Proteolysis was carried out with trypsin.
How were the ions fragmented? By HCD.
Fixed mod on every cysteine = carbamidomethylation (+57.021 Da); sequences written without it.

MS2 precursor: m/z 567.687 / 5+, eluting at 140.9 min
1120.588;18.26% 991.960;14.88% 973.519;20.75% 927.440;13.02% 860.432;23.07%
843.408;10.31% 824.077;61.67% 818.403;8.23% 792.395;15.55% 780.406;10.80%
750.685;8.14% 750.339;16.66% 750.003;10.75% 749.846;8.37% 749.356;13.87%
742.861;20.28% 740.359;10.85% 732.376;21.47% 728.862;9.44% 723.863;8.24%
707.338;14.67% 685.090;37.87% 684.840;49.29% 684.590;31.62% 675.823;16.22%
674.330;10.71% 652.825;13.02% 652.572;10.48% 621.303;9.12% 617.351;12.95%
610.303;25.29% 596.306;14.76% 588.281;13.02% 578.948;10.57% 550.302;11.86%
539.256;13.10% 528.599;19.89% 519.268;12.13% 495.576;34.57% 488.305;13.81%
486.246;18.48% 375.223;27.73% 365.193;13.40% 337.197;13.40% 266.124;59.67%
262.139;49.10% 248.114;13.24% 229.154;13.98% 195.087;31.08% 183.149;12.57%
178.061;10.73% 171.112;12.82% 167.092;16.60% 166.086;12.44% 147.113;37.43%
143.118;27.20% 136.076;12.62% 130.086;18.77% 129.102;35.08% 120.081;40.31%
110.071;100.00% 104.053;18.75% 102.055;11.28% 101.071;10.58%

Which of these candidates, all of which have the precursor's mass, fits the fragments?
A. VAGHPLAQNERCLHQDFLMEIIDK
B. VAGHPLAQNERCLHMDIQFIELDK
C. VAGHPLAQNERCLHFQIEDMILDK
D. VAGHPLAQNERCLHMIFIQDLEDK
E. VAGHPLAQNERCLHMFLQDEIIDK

E: VAGHPLAQNERCLHMFLQDEIIDK. Ion matches (b and y): 11 for A, 11 for B, 10 for C, 10 for D and 16 for E.

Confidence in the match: almost certain, 99%
Peak annotations:
147.113: y1+
262.139: y2+
375.223: y3+
488.305: y4+
617.351: y5+
732.376: y6+
860.432: y7+
973.519: y8+
1120.588: y9+
824.077: y20+++
171.112: b2+
365.193: b4+
723.863: b13++
792.395: b14++
528.599: b14+++
621.303: b16+++
129.102: y1-H2O+
130.086: y1-NH3+
843.408: y7-NH3+
143.118: a2+
337.197: a4+
167.092: int. GH-CO
195.087: int. GH
266.124: int. AGH
101.071: imm(Q)
102.055: imm(E)
104.053: imm(M)
110.071: imm(H)
120.081: imm(F)